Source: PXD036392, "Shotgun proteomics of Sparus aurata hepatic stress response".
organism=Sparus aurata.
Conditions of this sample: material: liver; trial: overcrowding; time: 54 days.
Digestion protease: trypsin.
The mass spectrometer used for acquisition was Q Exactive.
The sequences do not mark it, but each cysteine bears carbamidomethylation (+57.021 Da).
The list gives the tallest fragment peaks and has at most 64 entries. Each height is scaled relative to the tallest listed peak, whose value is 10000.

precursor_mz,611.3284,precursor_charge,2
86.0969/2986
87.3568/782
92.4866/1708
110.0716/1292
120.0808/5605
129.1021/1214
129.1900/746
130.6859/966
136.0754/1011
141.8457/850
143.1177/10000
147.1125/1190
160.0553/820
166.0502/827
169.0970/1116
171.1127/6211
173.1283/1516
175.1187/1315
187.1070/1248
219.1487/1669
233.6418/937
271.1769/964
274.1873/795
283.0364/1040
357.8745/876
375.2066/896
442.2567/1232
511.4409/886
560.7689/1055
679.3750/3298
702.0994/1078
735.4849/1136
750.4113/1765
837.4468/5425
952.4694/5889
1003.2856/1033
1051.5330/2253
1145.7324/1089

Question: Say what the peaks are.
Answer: 86.0969 [L/I immonium], 136.0754 [Y immonium], 143.1177 [a2], 171.1127 [b2], 175.1187 [y1], 271.1769 [y2-NH3], 679.3750 [y5], 750.4113 [y6], 837.4468 [y7], 952.4694 [y8], 1051.5330 [y9]

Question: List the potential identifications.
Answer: AVVDSAYEVIR, very strong, 99%

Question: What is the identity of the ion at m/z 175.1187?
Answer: m/z 175.1187 is assigned as y1, that is, the last residue (R), charge 1+.